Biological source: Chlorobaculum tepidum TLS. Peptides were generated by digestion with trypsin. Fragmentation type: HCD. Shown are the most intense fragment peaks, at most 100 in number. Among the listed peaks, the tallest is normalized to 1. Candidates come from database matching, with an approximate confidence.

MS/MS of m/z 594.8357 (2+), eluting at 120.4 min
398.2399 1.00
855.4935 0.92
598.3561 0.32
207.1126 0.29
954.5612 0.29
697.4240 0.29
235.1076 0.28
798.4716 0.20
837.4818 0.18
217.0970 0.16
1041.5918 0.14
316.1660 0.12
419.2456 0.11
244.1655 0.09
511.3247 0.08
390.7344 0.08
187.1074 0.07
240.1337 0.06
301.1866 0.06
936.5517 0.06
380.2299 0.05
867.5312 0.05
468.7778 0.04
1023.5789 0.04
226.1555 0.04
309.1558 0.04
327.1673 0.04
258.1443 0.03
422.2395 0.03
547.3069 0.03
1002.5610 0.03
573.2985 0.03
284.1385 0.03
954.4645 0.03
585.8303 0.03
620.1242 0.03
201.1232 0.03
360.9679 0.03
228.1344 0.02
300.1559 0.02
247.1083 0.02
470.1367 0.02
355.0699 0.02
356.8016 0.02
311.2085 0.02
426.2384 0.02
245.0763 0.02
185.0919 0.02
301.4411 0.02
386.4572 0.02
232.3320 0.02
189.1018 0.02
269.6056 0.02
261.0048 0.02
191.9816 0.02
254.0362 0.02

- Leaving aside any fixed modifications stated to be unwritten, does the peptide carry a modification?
  No, none.

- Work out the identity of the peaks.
  187.1074,SV internal
201.1232,TV internal
207.1126,a2
217.0970,b2-H2O
226.1555,y2-H2O
235.1076,b2
240.1337,VGT-H2O internal
244.1655,y2
258.1443,VGT internal
301.1866,y3
316.1660,b3-H2O
380.2299,y4-H2O
390.7344,y8-H2O²⁺
398.2399,y4
419.2456,y9-H2O²⁺
468.7778,y10-H2O²⁺
511.3247,y5
573.2985,b6-H2O
585.8303,precursor-H2O²⁺
598.3561,y6
697.4240,y7
798.4716,y8
837.4818,y9-H2O
855.4935,y9
936.5517,y10-H2O
954.5612,y10
1023.5789,y11-H2O
1041.5918,y11

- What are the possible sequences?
  FSVGTVSLPGPK
Match confidence: 99%
Close rivals: none in contention